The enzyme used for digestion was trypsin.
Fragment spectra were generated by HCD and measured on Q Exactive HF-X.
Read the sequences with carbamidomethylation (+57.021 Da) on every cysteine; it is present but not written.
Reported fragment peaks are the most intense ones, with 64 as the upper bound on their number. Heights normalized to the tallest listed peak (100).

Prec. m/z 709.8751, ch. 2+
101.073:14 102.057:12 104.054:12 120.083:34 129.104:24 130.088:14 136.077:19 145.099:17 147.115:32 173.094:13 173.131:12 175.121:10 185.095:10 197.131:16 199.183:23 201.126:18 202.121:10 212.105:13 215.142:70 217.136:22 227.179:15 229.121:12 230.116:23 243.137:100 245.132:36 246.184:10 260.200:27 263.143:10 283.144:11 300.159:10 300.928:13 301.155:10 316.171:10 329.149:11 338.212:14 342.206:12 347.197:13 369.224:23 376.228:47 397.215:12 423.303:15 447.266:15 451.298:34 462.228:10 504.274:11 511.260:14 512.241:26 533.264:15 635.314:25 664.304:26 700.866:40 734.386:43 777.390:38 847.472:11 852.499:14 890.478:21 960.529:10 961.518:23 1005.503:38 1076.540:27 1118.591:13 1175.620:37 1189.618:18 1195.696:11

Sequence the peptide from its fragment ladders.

The precursor is at m/z 709.8751, its charge is 2+, and its neutral mass is 1417.736 Da.

y ladder, read from the C-terminal end, beginning with water plus a proton (19.018):
y1 147.115: +128.097 = K
y3 347.197: +200.082 = a gap consistent with A + E
y4 462.228: +115.031 = D
y5 533.264: +71.036 = A
y6 664.304: +131.040 = M
y7 777.390: +113.086 = L/I
y8 890.478: +113.088 = L/I
y9 1005.503: +115.025 = D
y10 1118.591: +113.088 = L/I
y11 1189.618: +71.027 = A
Remainder from the last y ion to MH+: 229.12 = a gap consistent with K + T, or Q + T

Series: b; read from: N-terminus; start: a proton (1.007):
b2 230.116: +229.109 = a gap consistent with Q + T
b3 301.155: +71.039 = A

Together the steps give <229.109>ALDLLMAD<200.082>K, with each open stretch written as its mass. L stands for leucine or isoleucine, which have the same mass.

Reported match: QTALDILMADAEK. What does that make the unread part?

QT accounts for the 229.109 gap (calc. 229.106).
AE accounts for the 200.082 gap (calc. 200.080).
The whole peptide comes to 1417.712 Da, against 1417.736 measured.

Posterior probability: 0.99
Fragment assignments:
ion	m/z
a1	101.073
imm(E)	102.057
imm(M)	104.054
y1-H2O	129.104
y1-NH3	130.088
y1	147.115
a2	202.121
b2-H2O	212.105
b2	230.116
b3-H2O	283.144
internal ALD	300.159
b3	301.155
internal LMA	316.171
y3	347.197
b4-NH3	397.215
y4	462.228
b5-H2O	511.260
b5-NH3	512.241
y5	533.264
y6	664.304
precursor-H2O^2	700.866
y7	777.390
y8	890.478
y9	1005.503
y10	1118.591
y11	1189.618
Further peaks fit a co-eluting peptide: IEVDNIVMEEVK/2 at m/z 709.37, with b2 243.137, y2 246.184, b3 342.206, y4 504.274, y5 635.314, y6 734.386, y7 847.472, y8 961.518, y9 1076.540, y10 1175.620